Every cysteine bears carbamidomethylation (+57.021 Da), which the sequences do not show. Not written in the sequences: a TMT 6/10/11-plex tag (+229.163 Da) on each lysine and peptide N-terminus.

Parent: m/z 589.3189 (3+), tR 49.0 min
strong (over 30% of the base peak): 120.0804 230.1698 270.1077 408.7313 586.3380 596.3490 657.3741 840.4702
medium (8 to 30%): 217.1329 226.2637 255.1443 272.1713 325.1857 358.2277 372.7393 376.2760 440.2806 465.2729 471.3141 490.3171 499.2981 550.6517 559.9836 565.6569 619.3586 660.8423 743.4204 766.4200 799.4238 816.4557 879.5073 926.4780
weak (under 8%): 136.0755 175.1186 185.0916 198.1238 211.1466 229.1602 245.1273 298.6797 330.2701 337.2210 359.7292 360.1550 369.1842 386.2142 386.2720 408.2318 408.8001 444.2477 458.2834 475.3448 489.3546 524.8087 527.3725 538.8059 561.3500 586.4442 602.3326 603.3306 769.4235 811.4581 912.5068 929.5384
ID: QIDAPGDPFPLNPR, 99%
PTMs: only the fixed ones | Formula: C77[13C]4H125N20[15N]O23 | Precursor mass error: -0.7 ppm | Intensity explained: 48% | Backbone bonds with an ion: 12 of 13 | Protein match: Pre-rRNA-processing protein TSR1 homolog (TSR1, Q2NL82) | Neutral mass: 1764.935 Da | Order taken from the database: P5-G6
Matched peaks: 120.08 [imm F]; 175.12 [y1]; 230.17 [intact tag]; 255.14 [y2-NH3]; 270.11 [internal PGD]; 272.17 [y2]; 298.68 [y5(2+)]; 325.19 [internal PLN]; 358.23 [b1]; 360.16 [internal DPF]; 369.18 [y3-NH3]; 386.21 [y3]; 471.31 [b2]; 499.30 [y4]; 586.34 [b3]; 596.35 [y5]; 657.37 [b4]; 743.42 [y6]; 811.46 [b6]; 840.47 [y7]; 926.48 [b7]

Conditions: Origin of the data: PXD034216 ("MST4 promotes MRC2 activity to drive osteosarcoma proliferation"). The biological material was derived from Homo sapiens. Conditions of this sample: strain: SaOS-2; material: osteosarcoma cells; tmt mix: MST4 overexpression and empty vector control, three replicates each. Digested with trypsin. Spectra were recorded on Orbitrap Fusion using HCD fragmentation.